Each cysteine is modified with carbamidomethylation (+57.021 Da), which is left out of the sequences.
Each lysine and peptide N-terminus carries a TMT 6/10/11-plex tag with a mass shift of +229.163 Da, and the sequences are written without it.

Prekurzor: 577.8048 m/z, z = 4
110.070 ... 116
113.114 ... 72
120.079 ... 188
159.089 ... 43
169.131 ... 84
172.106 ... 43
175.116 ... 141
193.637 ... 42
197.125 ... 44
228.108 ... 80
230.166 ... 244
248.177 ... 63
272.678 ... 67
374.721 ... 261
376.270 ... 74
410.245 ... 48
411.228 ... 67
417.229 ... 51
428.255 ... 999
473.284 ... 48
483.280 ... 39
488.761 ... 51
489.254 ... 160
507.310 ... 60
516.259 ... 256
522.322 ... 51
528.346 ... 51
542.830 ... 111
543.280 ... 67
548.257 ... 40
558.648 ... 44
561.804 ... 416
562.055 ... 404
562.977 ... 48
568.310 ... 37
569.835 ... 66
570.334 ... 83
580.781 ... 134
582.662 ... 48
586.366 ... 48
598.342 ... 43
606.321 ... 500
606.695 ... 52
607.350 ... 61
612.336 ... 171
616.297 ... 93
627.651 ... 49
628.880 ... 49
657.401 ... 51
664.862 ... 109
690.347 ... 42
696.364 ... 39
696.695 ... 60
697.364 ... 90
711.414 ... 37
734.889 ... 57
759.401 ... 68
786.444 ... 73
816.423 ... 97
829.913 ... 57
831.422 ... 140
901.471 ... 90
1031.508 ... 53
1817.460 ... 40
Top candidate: RWGFGM[Oxidation]DEALKDPVGR
Match probability: 99%
PTMs: oxidation on M6
Molecular formula: C97[13C]8H164N26[15N]2O28S
Monoisotopic mass: 2307.2200 Da
Precursor error: -12.9 ppm
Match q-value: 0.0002
Protein's organism: Mus musculus
Measured neutral mass: 2307.190 Da
Peaks accounted for:
110.070 ... 116 "?"
113.114 ... 72 "?"
120.079 ... 188 "imm(F)"
159.089 ... 43 "imm(W)"
169.131 ... 84 "?"
172.106 ... 43 "?"
175.116 ... 141 "y1"
193.637 ... 42 "b1++"
197.125 ... 44 "?"
228.108 ... 80 "?"
230.166 ... 244 "cleaved tag"
248.177 ... 63 "?"
272.678 ... 67 "?"
374.721 ... 261 "?"
376.270 ... 74 "?"
410.245 ... 48 "y4-H2O"
411.228 ... 67 "y4-NH3"
417.229 ... 51 "b5++"
428.255 ... 999 "y4"
473.284 ... 48 "?"
483.280 ... 39 "?"
488.761 ... 51 "?"
489.254 ... 160 "?"
507.310 ... 60 "y7++"
516.259 ... 256 "?"
522.322 ... 51 "?"
528.346 ... 51 "?"
542.830 ... 111 "y8++"
543.280 ... 67 "y5"
548.257 ... 40 "b7++"
558.648 ... 44 "?"
561.804 ... 416 "parent-CH4SO++++"
562.055 ... 404 "parent-CH4SO++++ isotope"
562.977 ... 48 "?"
568.310 ... 37 "?"
569.835 ... 66 "?"
570.334 ... 83 "internal-KDP"
580.781 ... 134 "?"
582.662 ... 48 "?"
586.366 ... 48 "internal-LKD"
598.342 ... 43 "y9-H2O++"
606.321 ... 500 "?"
606.695 ... 52 "?"
607.350 ... 61 "y9++"
612.336 ... 171 "b3-NH3"
616.297 ... 93 "?"
627.651 ... 49 "b12+++"
628.880 ... 49 "?"
657.401 ... 51 "internal-ALKD"
664.862 ... 109 "y10++"
690.347 ... 42 "?"
696.364 ... 39 "?"
696.695 ... 60 "?"
697.364 ... 90 "?"
711.414 ... 37 "?"
734.889 ... 57 "?"
759.401 ... 68 "b4-NH3"
786.444 ... 73 "?"
816.423 ... 97 "b5-NH3"
829.913 ... 57 "?"
831.422 ... 140 "y13-H2O++"
901.471 ... 90 "?"
1031.508 ... 53 "b7-CH4SO"
1817.460 ... 40 "?"

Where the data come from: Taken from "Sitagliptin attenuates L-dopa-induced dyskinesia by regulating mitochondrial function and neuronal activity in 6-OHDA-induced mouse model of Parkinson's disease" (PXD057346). Source organism: Mus musculus. Sample details: run type: fraction series; material: striatum; mixed conditions: vehicle + L-dopa and sitagliptin + L-dopa; fraction: fraction 07. Protein cleavage by trypsin. MS2 spectra: HCD, acquired on Orbitrap Exploris 240.